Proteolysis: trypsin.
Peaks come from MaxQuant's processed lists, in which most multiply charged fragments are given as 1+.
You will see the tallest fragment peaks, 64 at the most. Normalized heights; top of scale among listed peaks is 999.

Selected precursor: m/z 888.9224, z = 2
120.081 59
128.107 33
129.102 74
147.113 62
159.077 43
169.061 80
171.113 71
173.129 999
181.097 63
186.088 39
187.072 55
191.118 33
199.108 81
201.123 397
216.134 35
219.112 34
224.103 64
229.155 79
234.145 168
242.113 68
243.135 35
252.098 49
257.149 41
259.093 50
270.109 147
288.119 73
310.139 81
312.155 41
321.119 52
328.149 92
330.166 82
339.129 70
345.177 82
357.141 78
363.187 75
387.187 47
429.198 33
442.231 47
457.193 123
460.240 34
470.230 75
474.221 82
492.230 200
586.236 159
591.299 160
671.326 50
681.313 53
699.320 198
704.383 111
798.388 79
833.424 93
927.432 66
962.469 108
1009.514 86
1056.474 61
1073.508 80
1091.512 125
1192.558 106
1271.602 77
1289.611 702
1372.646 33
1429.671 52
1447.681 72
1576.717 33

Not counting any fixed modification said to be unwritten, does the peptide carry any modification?
No, nothing to report.

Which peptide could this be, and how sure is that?
SIEGTPTEEELVEESK, confident, 99%

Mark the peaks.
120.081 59 ?
128.107 33 ?
129.102 74 y1-H2O
147.113 62 y1
159.077 43 GT internal
169.061 80 EG-H2O internal
171.113 71 TP-CO internal
173.129 999 a2
181.097 63 TP-H2O internal
186.088 39 ?
187.072 55 EG internal
191.118 33 ?
199.108 81 TP internal
201.123 397 b2
216.134 35 y2-H2O
219.112 34 ?
224.103 64 ?
229.155 79 ?
234.145 168 y2
242.113 68 ?
243.135 35 IE internal
252.098 49 ?
257.149 41 ?
259.093 50 EE internal
270.109 147 EGT-H2O internal
288.119 73 EGT internal
310.139 81 PTE-H2O internal
312.155 41 b3-H2O
321.119 52 ?
328.149 92 PTE internal
330.166 82 b3
339.129 70 ?
345.177 82 y3-H2O
357.141 78 ?
363.187 75 y3
387.187 47 b4
429.198 33 TPTE internal
442.231 47 ?
457.193 123 PTEE internal
460.240 34 ?
470.230 75 ?
474.221 82 y4-H2O
492.230 200 y4
586.236 159 PTEEE internal
591.299 160 y5
671.326 50 ?
681.313 53 ?
699.320 198 PTEEEL internal
704.383 111 y6
798.388 79 ?
833.424 93 y7
927.432 66 ?
962.469 108 y8
1009.514 86 ?
1056.474 61 ?
1073.508 80 y9-H2O
1091.512 125 y9
1192.558 106 y10
1271.602 77 y11-H2O
1289.611 702 y11
1372.646 33 y12-H2O
1429.671 52 y13-H2O
1447.681 72 y13
1576.717 33 y14

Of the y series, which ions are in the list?
y1, y2, y3, y4, y5, y6, y7, y8, y9, y10, y11, y13 and y14.

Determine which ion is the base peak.
It is a2 at m/z 173.129: the first 2 residues (SI), charge 1+, minus CO.

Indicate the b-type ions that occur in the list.
b2, b3 and b4.